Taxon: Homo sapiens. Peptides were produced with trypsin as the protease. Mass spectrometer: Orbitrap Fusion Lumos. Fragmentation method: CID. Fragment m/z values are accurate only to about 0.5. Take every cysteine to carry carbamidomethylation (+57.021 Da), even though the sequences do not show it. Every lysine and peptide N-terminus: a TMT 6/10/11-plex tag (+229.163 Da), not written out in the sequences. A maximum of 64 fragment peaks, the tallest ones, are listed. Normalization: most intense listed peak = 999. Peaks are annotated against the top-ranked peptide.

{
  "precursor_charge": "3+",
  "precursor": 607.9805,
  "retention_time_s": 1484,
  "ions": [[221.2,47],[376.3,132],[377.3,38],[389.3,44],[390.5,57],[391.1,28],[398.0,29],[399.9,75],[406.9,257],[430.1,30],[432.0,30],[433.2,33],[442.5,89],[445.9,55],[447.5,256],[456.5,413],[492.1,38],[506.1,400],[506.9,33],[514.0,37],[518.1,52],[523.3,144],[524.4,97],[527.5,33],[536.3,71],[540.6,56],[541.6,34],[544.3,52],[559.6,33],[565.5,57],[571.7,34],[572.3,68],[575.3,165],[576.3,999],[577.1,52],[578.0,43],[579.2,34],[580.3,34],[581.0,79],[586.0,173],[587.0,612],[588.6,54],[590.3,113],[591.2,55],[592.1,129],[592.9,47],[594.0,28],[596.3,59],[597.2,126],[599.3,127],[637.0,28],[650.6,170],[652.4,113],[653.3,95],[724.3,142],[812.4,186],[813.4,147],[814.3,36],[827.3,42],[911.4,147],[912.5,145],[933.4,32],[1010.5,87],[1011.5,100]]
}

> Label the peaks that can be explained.
376.3: y1 | 377.3: y1 iso1 | 406.9: y4++ | 456.5: b6++ or y5++ | 506.1: b7++ | 523.3: y2 | 586.0: b8++ | 596.3: b3 | 650.6: b9++ | 652.4: y3 | 724.3: b10++ | 812.4: y4 | 911.4: y5 or b6 | 1010.5: b7

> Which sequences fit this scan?
HQTDSIVCEM(+15.99)K
Confidence: firm, 99%